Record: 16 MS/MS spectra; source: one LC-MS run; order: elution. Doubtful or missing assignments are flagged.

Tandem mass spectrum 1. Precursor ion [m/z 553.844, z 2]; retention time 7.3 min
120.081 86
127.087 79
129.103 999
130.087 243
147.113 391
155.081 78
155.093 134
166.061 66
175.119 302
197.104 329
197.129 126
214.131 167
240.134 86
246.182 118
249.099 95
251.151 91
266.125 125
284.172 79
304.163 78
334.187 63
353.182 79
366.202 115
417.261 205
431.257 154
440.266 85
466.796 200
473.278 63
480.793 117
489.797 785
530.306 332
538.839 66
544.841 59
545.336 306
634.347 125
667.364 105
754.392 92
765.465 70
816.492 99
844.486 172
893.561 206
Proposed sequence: GRPRPSPLVK
Match confidence: 90%
Chemical formula: C49H87N17O12 | Protein match: Inverted formin-2 (INF2, Q27J81)
Fragment annotation: 129.10: y1-H2O | 130.09: y1-NH3 | 147.11: y1 | 197.10: b2-NH3 | 214.13: b2 | 246.18: y2 | 366.20: b7-NH3^2 | 431.26: b8^2 | 480.79: b9^2 | 544.84: p-H2O^2 | 545.34: p-NH3^2 | 634.35: b6-NH3 | 844.49: b8-NH3 | 893.56: y8

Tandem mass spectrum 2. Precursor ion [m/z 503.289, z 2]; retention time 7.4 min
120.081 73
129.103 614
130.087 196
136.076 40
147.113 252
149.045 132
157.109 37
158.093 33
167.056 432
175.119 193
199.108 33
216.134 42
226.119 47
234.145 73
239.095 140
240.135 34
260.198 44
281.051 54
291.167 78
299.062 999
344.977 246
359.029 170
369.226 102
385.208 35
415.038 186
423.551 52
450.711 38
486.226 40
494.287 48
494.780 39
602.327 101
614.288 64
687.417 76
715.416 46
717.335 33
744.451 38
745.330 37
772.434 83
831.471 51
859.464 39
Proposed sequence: RLGSSTLGSK
Match confidence: 90%
Chemical formula: C41H76N14O15 | Protein match: CLIP-associating protein 1 (CLASP1, Q7Z460)
Fragment annotation: 129.10: y1-H2O | 130.09: y1-NH3 | 147.11: y1 | 216.13: y2-H2O | 234.15: y2 | 291.17: y3 | 494.29: p-H2O^2 | 494.78: p-NH3^2 | 602.33: b6 | 687.42: a7 | 715.42: b7 | 772.43: b8 | 831.47: a9 | 859.46: b9

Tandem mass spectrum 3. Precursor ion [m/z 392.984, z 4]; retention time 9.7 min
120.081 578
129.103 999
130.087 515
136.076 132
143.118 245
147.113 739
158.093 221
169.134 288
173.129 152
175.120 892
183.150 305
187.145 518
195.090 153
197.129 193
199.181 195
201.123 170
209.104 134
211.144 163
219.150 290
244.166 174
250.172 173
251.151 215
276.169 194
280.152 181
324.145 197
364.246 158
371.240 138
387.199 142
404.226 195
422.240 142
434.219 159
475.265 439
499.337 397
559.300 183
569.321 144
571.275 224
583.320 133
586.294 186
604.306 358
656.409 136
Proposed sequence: KKQGIVTPIEAQTR
Match confidence: 90%
Chemical formula: C68H121N21O21 | Protein match: RNA-binding protein 10 (RBM10, P98175)
Fragment annotation: 129.10: b2^2 | 158.09: y1-NH3 | 175.12: y1 | 276.17: y2 | 387.20: y3-NH3 | 404.23: y3 | 475.27: y4 | 586.29: y5-H2O | 604.31: y5

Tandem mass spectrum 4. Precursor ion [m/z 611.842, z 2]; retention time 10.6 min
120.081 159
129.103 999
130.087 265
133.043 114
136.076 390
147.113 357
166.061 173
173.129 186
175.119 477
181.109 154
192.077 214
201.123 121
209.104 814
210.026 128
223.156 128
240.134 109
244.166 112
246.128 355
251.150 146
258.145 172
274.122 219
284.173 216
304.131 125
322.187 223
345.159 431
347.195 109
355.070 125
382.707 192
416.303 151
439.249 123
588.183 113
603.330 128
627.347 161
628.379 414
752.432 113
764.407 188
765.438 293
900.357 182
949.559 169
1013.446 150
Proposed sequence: C(+57.02)LAIHPDKIR
Match confidence: 99%
Chemical formula: C53H91N17O14S | Protein match: Echinoderm microtubule-associated protein-like 4 (EML4, Q9HC35)
Fragment annotation: 133.04: a1 | 175.12: y1 | 246.13: a2 | 274.12: b2 | 322.19: internal-AIH | 345.16: b3 | 416.30: y3 | 603.33: p-NH3^2 | 628.38: y5 | 765.44: y6 | 949.56: y8

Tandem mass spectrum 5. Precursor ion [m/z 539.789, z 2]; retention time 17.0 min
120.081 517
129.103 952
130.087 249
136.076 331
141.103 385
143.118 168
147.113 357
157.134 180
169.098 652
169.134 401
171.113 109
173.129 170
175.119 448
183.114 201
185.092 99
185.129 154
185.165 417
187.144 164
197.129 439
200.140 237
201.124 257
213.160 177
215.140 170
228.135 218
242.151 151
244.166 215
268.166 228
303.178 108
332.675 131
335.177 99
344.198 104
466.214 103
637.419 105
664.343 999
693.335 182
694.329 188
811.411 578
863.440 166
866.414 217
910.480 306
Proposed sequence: VLTAVEMGMK
Match confidence: 99%
Chemical formula: C46H83N11O14S2 | Protein match: Serine/threonine-protein kinase RIO2 (RIOK2, Q9BVS4)
Fragment annotation: 129.10: y1-H2O | 130.09: y1-NH3 | 147.11: y1 | 185.17: a2 | 213.16: b2 | 335.18: y3 | 466.21: y4 | 694.33: y6 | 866.41: y8

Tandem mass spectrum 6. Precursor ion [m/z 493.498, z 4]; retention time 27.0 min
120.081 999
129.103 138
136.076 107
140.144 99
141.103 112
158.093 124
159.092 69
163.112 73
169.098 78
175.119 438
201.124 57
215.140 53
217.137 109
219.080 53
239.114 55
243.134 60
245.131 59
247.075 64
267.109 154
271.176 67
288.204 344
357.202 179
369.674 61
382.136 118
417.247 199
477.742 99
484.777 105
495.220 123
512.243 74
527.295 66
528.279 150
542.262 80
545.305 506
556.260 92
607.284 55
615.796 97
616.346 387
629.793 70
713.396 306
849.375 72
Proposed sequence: HEDLKDMLEFPAQELR
Match confidence: 99%
Chemical formula: C86H135N23O28S | Protein match: Transcription elongation factor SPT5 (SUPT5H, O00267)
Fragment annotation: 120.08: Imm-F | 141.10: internal-PA-CO | 158.09: y1-NH3 | 169.10: internal-PA | 175.12: y1 | 215.14: internal-LE-CO | 217.14: internal-ML-CO | 219.08: internal-DM-CO | 239.11: a2 | 243.13: internal-LE | 245.13: internal-ML | 247.08: internal-DM | 267.11: b2 | 271.18: y2-NH3 | 288.20: y2 | 357.20: y6^2 | 369.67: b6^2 | 382.14: b3 | 417.25: y3 | 495.22: b4 | 527.30: y4-H2O | 528.28: y4-NH3 | 545.31: y4 | 556.26: b9^2 | 616.35: y5 | 629.79: b10^2 | 713.40: y6

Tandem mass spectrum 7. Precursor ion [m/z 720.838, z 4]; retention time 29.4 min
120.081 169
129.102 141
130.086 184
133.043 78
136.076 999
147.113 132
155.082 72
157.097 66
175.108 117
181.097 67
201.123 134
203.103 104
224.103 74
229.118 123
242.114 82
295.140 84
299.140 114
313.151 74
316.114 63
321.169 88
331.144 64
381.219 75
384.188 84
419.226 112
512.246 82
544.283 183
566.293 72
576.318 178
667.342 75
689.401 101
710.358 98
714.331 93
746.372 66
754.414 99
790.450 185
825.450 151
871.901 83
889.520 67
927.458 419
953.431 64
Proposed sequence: VEAEDVGVYYC(+57.02)ANLQELPYTFGGGTK
Match confidence: 60%
Other contenders: none of these (confidence 40%)
Fragment annotation: 120.08: Imm-F | 129.10: y1-H2O | 130.09: y1-NH3 | 133.04: Imm-C(cam) | 136.08: Imm-Y | 147.11: y1 | 157.10: internal-VG | 201.12: a2 | 229.12: b2 | 316.11: internal-AED | 419.23: y5 | 566.29: y6 | 667.34: y7 | 927.46: y9
Likely also present: TTPPSVYPLAPGSAAQTNSM(+15.99)VTLGC(+57.02)LVK [z=4] - 203.10: b2 | 576.32: y5 | 689.40: y6 | 746.37: b7 | 790.45: y7 | 889.52: y8

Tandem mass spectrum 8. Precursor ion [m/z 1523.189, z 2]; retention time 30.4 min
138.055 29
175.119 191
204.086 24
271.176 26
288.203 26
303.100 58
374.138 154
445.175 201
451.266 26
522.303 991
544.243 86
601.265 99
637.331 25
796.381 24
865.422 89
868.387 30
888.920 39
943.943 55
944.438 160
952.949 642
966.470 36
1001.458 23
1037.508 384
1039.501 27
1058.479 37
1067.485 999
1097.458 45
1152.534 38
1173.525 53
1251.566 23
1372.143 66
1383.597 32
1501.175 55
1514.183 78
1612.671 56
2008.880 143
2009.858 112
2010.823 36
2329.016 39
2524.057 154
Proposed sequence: (+42.01)-MEAAVGVPDGGDQGGAGPREDATPMDAYLR
Match confidence: 99%
Chemical formula: C126H197N37O47S2 | Protein match: OTU domain-containing protein 4 (OTUD4, Q01804)
Fragment annotation: 175.12: y1 | 271.18: y2-NH3 | 288.20: y2 | 303.10: b2 | 374.14: b3 | 445.18: b4 | 451.27: y3 | 522.30: y4 | 544.24: b5 | 601.27: b6 | 637.33: y5 | 865.42: y7 | 888.92: y17^2 | 943.94: y18-H2O^2 | 944.44: y18-NH3^2 | 952.95: y18^2 | 966.47: y8 | 1001.46: y19-H2O^2 | 1037.51: y9 | 1058.48: y21-H2O^2 | 1067.49: y21^2 | 1152.53: y10 | 1173.53: y23^2 | 1251.57: y25^2 | 1372.14: y28^2 | 1514.18: p-H2O^2 | 2008.88: b21 | 2329.02: y23-NH3 | 2524.06: b26

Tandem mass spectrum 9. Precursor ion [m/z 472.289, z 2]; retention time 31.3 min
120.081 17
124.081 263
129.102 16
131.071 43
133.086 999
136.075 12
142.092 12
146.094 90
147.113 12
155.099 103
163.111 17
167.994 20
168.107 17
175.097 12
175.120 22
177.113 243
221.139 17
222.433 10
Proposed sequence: unknown

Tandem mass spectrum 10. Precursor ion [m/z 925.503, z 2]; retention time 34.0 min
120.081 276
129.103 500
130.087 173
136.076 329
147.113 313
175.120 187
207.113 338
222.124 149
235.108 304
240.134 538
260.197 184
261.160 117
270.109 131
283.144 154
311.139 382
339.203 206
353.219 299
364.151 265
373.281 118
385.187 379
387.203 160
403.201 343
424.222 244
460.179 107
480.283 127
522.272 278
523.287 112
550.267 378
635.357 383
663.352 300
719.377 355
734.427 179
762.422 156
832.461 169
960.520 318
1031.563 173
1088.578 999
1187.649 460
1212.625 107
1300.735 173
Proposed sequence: (-17.03)-QKYFLVGAGAIGC(+57.02)ELLK
Match confidence: 99%
Chemical formula: C86H136N20O23S | Protein match: Ubiquitin-like modifier-activating enzyme 1 (UBA1, P22314)
Fragment annotation: 120.08: Imm-F | 129.10: y1-H2O | 130.09: y1-NH3 | 136.08: Imm-Y | 147.11: y1 | 222.12: b2-H2O | 240.13: b2 | 260.20: y2 | 261.16: internal-FL | 283.14: internal-YF-CO | 311.14: internal-YF | 373.28: y3 | 385.19: b3-H2O | 403.20: b3 | 424.22: internal-YFL | 522.27: a4 | 550.27: b4 | 635.36: a5 | 663.35: b5 | 719.38: y6 | 734.43: a6 | 762.42: b6 | 832.46: y7 | 960.52: y9 | 1031.56: y10 | 1088.58: y11 | 1187.65: y12 | 1300.74: y13

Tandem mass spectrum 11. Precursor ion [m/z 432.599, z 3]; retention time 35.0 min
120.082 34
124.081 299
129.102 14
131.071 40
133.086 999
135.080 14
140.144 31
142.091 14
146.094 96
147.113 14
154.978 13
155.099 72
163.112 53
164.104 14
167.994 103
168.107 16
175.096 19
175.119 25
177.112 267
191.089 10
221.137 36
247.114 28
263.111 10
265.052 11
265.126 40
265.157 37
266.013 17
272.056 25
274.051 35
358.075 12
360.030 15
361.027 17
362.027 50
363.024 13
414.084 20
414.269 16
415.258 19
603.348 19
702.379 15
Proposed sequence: no peptide assigned

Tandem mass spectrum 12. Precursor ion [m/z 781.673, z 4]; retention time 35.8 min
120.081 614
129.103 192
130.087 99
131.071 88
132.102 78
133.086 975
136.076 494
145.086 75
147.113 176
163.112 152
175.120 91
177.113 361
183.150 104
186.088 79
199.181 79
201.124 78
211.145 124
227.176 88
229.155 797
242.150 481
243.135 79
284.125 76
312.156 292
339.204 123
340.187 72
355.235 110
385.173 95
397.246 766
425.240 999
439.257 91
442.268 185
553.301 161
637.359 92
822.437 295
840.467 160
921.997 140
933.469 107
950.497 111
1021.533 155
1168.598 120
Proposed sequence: KKIPDATPLLDASSLEYLFAQGQYDLVK
Match confidence: 90%
Chemical formula: C144H227N33O44 | Protein match: Tyrosine-protein kinase JAK1 (JAK1, P23458)
Fragment annotation: 120.08: Imm-F | 129.10: b2^2 | 130.09: y1-NH3 | 136.08: Imm-Y | 147.11: y1 | 229.16: y2-NH3 | 284.13: internal-PDA | 385.17: internal-PDAT | 439.26: internal-PLLD | 637.36: y5 | 822.44: y7 | 840.47: b16^2 | 922.00: b17^2 | 933.47: y8-NH3 | 950.50: y8 | 1021.53: y9 | 1168.60: y10

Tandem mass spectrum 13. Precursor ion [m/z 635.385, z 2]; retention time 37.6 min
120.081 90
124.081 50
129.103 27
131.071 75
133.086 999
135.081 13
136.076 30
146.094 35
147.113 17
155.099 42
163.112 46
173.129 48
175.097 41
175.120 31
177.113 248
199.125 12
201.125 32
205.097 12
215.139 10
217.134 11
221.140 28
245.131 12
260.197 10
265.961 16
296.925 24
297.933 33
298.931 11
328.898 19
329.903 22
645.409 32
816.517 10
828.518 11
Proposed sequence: no peptide assigned

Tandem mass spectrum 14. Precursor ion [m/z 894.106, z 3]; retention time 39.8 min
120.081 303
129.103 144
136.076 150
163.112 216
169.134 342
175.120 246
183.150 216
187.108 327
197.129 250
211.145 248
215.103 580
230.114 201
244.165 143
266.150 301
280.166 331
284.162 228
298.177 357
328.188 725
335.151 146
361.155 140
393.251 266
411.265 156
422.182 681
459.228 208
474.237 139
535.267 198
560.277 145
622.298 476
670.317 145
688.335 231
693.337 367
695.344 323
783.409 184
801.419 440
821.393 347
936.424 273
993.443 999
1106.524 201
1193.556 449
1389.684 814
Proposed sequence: not identified

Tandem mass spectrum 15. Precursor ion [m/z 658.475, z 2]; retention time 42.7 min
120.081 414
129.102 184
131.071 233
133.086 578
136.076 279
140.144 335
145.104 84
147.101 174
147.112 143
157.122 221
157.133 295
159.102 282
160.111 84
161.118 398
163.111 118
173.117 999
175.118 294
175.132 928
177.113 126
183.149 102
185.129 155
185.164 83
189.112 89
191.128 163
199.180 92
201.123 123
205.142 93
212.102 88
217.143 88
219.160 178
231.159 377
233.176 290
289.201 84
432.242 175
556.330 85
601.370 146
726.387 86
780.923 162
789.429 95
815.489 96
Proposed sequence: not identified

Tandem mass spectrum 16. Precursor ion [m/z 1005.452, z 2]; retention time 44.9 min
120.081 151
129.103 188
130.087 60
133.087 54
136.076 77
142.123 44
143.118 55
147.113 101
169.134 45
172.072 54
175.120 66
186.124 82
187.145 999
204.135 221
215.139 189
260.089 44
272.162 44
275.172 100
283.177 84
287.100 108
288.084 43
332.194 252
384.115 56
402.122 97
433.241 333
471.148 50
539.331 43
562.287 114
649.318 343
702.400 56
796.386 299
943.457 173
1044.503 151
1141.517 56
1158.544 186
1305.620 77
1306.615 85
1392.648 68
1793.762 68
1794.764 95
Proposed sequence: no peptide assigned

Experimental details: The sample was taken from Homo sapiens. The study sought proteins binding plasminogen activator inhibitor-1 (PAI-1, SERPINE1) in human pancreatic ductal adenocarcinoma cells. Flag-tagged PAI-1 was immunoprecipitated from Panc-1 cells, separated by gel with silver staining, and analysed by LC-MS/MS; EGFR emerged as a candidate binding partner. Sample conditions: strain: Panc-1; material: pancreatic ductal adenocarcinoma cells; treatment: pull-down with bait Flag-PAI-1; extract: anti-Flag immunoprecipitate. Enzyme used for proteolysis: trypsin. Run on Q Exactive Plus, fragmented with HCD.